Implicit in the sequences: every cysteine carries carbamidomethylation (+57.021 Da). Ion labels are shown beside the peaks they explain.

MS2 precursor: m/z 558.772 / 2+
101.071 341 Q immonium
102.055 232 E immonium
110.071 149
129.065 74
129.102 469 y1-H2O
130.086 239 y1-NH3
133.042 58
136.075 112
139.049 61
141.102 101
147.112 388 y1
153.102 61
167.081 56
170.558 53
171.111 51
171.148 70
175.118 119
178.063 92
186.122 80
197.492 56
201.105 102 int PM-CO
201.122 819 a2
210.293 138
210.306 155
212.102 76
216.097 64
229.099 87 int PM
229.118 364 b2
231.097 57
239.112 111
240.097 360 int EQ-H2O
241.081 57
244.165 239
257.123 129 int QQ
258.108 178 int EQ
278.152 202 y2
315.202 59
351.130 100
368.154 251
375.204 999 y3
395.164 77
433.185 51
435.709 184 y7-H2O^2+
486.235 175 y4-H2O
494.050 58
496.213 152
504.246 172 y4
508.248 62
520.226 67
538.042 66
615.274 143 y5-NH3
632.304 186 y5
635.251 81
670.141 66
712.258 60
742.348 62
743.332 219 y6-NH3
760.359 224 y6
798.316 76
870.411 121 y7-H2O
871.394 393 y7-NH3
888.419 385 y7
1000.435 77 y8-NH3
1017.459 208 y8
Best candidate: VEQQQEPMK
Certainty: near certain
Molecular formula: C46H77N13O17S
Calculated monoisotopic mass: 1115.5281 Da
Intensity explained: 69%
Backbone bonds with an ion: 8 of 8
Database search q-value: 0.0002
Protein match: 26S proteasome complex subunit SEM1 (LOC116286432, A0A6P8H091)
Protein positions: 68-76
Observed mass: 1115.529 Da

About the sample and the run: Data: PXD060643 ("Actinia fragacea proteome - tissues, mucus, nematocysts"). In terms of species, the sample is from Actinia fragacea. Conditions of this sample: extract: SDT buffer protein extract, trypsin digest. Enzyme used for proteolysis: trypsin. Instrument = Q Exactive HF.